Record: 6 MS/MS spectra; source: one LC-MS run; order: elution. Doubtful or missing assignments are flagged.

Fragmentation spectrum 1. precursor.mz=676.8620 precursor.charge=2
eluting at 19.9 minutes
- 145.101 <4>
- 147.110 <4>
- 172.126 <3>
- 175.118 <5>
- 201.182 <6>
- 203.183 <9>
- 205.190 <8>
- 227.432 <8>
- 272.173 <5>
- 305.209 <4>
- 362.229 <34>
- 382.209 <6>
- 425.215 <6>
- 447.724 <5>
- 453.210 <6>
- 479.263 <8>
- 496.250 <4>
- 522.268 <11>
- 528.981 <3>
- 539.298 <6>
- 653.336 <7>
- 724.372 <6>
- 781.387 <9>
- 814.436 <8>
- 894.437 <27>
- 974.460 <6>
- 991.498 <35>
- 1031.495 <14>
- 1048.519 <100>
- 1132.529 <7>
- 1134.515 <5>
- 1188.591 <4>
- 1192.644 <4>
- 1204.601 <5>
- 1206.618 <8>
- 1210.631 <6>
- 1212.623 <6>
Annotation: 175.118: y1+ +R, 272.173: y2+ +P, 539.298: y5+ +PP[Oxidation]G, 653.336: y7+ +GG, 724.372: y8+ +A, 781.387: y9+ +G, 894.437: y10+ +P[Oxidation], 447.724: y10++, 991.498: y11+ +P, 496.250: y11++, 362.229: b1+ +[iTRAQ8plex]-G, 814.436: b7+, 425.215: y4-NH3+, 522.268: y5-NH3+, 974.460: y11-NH3+, 453.210: PP[Oxidation]GAGG internal
Assignment: [iTRAQ8plex]-GPP[Oxidation]GAGGPP[Oxidation]GPR
Reliability: likely

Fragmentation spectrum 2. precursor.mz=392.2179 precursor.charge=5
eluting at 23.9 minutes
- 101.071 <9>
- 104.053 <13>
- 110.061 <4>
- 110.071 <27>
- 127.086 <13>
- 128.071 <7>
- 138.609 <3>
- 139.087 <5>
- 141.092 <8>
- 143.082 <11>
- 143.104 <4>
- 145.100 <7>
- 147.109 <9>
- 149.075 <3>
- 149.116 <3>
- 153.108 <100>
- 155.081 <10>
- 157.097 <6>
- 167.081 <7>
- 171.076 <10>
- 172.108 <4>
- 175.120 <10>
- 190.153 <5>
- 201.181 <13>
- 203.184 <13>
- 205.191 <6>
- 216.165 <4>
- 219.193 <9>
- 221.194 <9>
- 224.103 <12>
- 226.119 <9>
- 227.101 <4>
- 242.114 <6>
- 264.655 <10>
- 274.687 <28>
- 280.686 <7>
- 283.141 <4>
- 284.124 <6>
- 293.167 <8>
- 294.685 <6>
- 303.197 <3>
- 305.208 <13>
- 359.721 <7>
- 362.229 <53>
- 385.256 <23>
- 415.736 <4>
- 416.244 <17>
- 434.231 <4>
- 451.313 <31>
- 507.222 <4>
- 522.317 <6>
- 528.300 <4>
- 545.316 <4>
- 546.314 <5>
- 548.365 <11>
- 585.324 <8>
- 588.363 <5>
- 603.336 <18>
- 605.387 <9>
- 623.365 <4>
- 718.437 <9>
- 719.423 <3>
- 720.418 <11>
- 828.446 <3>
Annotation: 451.313: y1+ +K[iTRAQ8plex], 548.365: y2+ +P, 274.687: y2++, 605.387: y3+ +G, 303.197: y3++, 718.437: y4+ +P[Oxidation], 359.721: y4++, 416.244: y5++ +P[Oxidation], 362.229: b1+ +[iTRAQ8plex]-G, 546.314: b3+ +PS, 603.336: b4+ +G, 828.446: b6+ +PQ, 588.363: y3-NH3+, 294.685: y3-NH3++, 528.300: b3-H2O+, 585.324: b4-H2O+, 224.103: PSG-H2O internal, 242.114: PSG internal, 284.124: GP[Oxidation]P[Oxidation] internal, 101.071: imm. Q, 305.208: tag ion
Assignment: [iTRAQ8plex]-GPSGPQGPSGP[Oxidation]P[Oxidation]GPK[iTRAQ8plex]
Reliability: likely
Close rivals: [iTRAQ8plex]-GPSGPQGP[Oxidation]SGPP[Oxidation]GPK[iTRAQ8plex], unlikely
The doubt is over which residue is modified.

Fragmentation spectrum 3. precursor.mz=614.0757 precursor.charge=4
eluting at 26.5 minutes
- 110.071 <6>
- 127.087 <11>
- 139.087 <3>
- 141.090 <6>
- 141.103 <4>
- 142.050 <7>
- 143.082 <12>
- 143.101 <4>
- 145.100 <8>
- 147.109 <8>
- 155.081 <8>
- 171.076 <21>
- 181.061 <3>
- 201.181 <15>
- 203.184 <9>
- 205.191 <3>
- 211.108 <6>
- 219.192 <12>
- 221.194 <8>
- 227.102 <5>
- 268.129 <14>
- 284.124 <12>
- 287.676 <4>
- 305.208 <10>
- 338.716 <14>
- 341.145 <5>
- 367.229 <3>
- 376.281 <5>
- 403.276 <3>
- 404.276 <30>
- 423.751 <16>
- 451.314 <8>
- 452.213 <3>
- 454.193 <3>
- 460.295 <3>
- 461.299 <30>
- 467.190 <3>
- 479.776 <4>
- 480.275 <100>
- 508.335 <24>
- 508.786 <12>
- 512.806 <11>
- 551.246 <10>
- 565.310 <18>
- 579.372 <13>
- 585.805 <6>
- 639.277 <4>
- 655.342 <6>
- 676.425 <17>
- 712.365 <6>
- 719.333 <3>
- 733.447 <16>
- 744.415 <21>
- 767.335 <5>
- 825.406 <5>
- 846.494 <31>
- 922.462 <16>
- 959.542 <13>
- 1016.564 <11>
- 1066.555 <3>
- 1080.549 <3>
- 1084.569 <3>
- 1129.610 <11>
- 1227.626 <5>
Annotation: 451.314: y1+ +K[iTRAQ8plex], 508.335: y2+ +G, 579.372: y3+ +A, 676.425: y4+ +P, 338.716: y4++, 733.447: y5+ +G, 367.229: y5++, 846.494: y6+ +P[Oxidation], 423.751: y6++, 959.542: y7+ +P[Oxidation], 480.275: y7++, 1016.564: y8+ +G, 508.786: y8++, 1129.610: y9+ +P[Oxidation], 565.310: y9++, 404.276: b1+ +[iTRAQ8plex]-V, 461.299: b2+ +G, 744.415: b5+ +P[Oxidation]P[Oxidation]G, 1227.626: b11+, 376.281: a1+, 127.087: GP-CO internal, 143.082: GP[Oxidation]-CO internal, 155.081: GP internal, 171.076: GP[Oxidation] internal, 211.108: PP[Oxidation] internal, 227.102: P[Oxidation]P[Oxidation] internal, 268.129: P[Oxidation]GP internal, 284.124: GP[Oxidation]P[Oxidation] internal, 341.145: GP[Oxidation]P[Oxidation]G internal, 452.213: P[Oxidation]P[Oxidation]GPA internal, 454.193: P[Oxidation]GP[Oxidation]P[Oxidation]G internal, 551.246: PP[Oxidation]GP[Oxidation]P[Oxidation]G internal
Assignment: [iTRAQ8plex]-VGP[Oxidation]P[Oxidation]GPSGNAGPP[Oxidation]GP[Oxidation]P[Oxidation]GPAGK[iTRAQ8plex]
Reliability: likely

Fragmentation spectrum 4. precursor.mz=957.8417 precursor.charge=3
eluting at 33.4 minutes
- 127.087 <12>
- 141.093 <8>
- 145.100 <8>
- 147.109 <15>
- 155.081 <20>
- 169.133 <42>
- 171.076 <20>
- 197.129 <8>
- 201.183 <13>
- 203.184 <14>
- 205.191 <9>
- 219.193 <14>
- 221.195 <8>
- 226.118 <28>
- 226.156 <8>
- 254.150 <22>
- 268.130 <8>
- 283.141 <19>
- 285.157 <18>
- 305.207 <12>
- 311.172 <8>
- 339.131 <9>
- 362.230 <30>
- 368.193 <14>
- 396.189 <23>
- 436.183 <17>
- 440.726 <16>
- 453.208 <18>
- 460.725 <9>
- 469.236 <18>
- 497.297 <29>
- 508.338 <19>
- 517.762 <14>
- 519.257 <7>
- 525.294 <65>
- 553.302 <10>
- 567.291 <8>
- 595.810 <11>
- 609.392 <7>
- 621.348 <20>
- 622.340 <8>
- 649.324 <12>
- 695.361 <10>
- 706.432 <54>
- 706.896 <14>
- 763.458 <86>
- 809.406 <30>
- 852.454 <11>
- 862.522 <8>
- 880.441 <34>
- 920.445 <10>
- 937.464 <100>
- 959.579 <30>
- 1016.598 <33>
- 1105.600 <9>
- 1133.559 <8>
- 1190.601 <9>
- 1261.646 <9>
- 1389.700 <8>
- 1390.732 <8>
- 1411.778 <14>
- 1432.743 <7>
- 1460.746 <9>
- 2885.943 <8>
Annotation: 508.338: y2+ +GK[iTRAQ8plex], 609.392: y3+ +T, 706.432: y4+ +P, 763.458: y5+ +G, 862.522: y6+ +V, 959.579: y7+ +P, 1016.598: y8+ +G, 1411.778: y12+, 362.230: b1+ +[iTRAQ8plex]-G, 525.294: b2+ +Y, 695.361: b4+ +P[Oxidation]G, 809.406: b5+ +N, 880.441: b6+ +A, 937.464: b7+ +G, 1190.601: b10+ +PVG, 1261.646: b11+ +A, 1389.700: b13+ +AG, 1460.746: b14+ +A, 920.445: b7-NH3+, 497.297: a2+, 1432.743: a14+, 127.087: GP-CO internal, 155.081: GP internal, 169.133: PV-CO internal, 171.076: P[Oxidation]G internal, 197.129: PV internal, 226.118: PQ internal, 254.150: GPV internal, 268.130: P[Oxidation]GP internal, 283.141: GPQ internal, 311.172: GPVG internal, 453.208: P[Oxidation]GPQG internal
Assignment: [iTRAQ8plex]-GYP[Oxidation]GNAGPVGAAGAP[Oxidation]GPQGPVGPTGK[iTRAQ8plex]
Reliability: likely

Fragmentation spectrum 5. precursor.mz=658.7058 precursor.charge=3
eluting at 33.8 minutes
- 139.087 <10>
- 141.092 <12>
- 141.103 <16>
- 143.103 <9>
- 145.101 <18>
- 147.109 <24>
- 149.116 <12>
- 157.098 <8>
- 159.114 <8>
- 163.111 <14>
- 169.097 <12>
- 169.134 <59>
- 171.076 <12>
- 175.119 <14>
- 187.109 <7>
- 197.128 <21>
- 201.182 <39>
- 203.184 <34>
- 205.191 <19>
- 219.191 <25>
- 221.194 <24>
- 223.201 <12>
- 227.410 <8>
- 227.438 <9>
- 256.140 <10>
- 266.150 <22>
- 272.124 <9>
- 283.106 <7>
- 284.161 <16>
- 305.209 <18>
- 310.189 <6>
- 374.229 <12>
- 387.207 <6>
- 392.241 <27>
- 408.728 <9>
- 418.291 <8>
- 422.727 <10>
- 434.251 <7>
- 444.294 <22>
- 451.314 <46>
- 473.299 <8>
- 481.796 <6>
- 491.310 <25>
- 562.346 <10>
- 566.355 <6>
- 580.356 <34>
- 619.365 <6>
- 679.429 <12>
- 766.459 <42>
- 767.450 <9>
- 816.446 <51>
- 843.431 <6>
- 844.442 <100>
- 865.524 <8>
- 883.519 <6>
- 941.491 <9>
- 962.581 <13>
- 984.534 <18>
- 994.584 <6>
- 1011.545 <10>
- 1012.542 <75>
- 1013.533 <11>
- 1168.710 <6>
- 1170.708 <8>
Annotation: 451.314: y1+ +K[iTRAQ8plex], 580.356: y2+ +E, 679.429: y3+ +V, 766.459: y4+ +S, 865.524: y5+ +V, 962.581: y6+ +P, 481.796: y6++, 392.241: b1+ +[iTRAQ8plex]-S, 491.310: b2+ +V, 619.365: b3+ +Q, 844.442: b6+ +N[Ammonia-loss]GA, 941.491: b7+ +P, 1012.542: b8+ +A, 562.346: y2-H2O+, 473.299: b2-H2O+, 816.446: a6+, 984.534: a8+, 266.150: PAP internal, 284.161: PVS internal, 305.209: tag ion
Assignment: [iTRAQ8plex]-SVQN[Ammonia-loss]GAPAPVSVEK[iTRAQ8plex]
Reliability: likely

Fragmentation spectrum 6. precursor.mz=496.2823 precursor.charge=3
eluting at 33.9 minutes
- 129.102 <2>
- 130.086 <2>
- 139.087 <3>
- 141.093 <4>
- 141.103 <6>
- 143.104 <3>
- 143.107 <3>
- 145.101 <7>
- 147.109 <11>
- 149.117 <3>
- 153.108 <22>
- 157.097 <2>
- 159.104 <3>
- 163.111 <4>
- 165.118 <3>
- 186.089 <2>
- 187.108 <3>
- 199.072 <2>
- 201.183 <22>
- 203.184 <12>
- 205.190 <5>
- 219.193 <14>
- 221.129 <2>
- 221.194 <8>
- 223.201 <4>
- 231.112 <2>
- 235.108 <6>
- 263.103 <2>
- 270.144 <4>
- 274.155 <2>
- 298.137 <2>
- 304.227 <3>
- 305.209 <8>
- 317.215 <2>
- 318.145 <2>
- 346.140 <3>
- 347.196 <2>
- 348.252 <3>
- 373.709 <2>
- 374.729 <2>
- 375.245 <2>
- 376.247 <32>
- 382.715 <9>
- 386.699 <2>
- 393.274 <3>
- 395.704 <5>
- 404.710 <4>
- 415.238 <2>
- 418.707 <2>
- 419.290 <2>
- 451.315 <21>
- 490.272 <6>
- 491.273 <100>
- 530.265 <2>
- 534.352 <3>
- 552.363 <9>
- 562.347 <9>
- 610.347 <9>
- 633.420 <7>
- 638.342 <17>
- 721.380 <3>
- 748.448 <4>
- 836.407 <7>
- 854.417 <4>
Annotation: 451.315: y1+ +K[iTRAQ8plex], 534.352: y2+ +T[Dehydrated], 633.420: y3+ +V, 317.215: y3++, 748.448: y4+ +D, 374.729: y4++, 376.247: b1+ +[iTRAQ8plex]-A, 491.273: b2+ +D, 638.342: b3+ +F, 854.417: b5+ +TD, 721.380: b4-H2O+, 836.407: b5-H2O+, 348.252: a1+, 610.347: a3+, 490.272: prec-H2O+++, 235.108: DF-CO internal, 263.103: DF internal, 298.137: DVT[Dehydrated] internal, 305.209: tag ion
Assignment: [iTRAQ8plex]-ADFTDVT[Dehydrated]K[iTRAQ8plex]
Reliability: possible
Close rivals: [iTRAQ8plex]-ADFTD[Dehydrated]VTK[iTRAQ8plex], unlikely; [iTRAQ8plex]-ADFT[Dehydrated]DVTK[iTRAQ8plex], unlikely
The doubt is over which residue is modified.

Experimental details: Source organism: Capra hircus. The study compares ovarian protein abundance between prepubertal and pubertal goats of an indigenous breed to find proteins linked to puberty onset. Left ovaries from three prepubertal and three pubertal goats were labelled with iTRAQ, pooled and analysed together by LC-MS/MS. Digestion was done with trypsin. Data were collected on Q Exactive HF.